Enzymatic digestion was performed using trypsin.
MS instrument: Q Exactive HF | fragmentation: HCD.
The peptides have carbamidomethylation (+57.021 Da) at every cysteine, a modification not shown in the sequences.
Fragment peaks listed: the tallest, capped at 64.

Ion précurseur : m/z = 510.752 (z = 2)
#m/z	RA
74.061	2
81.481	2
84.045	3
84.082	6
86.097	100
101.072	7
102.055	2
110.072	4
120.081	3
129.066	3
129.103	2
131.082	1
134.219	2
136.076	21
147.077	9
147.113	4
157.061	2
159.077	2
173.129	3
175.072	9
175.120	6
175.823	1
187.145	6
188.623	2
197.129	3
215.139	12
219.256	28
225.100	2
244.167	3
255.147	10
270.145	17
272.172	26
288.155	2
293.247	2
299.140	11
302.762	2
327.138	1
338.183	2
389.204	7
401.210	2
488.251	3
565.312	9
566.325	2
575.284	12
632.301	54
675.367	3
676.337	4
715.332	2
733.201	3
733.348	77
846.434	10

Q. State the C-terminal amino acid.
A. Arginine, symbol R.

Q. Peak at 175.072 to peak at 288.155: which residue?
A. The gap is 113.083, which matches leucine or isoleucine (L/I), residue mass 113.084.

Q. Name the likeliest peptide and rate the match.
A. SSITGSSEPR (prob. 0.99)

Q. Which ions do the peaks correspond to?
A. 74.06 (imm. T), 84.05 (imm. E-18), 86.10 (imm. L/I), 102.06 (imm. E), 131.08 (int(TG-28)), 147.08 (a2), 157.06 (b2-18), 159.08 (int(TG)), 175.07 (b2), 175.12 (y1), 187.15 (int(IT-28)), 197.13 (int(IT-18)), 215.14 (int(IT)), 255.15 (y2-17), 270.15 (b3-18), 272.17 (y2), 288.16 (b3), 389.20 (b4), 401.21 (y3), 488.25 (y4), 575.28 (y5), 632.30 (y6), 715.33 (y7-18), 733.35 (y7), 846.43 (y8)

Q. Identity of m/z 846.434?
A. m/z 846.434 is due to y8, that is, the last 8 residues (ITGSSEPR), charge 1+.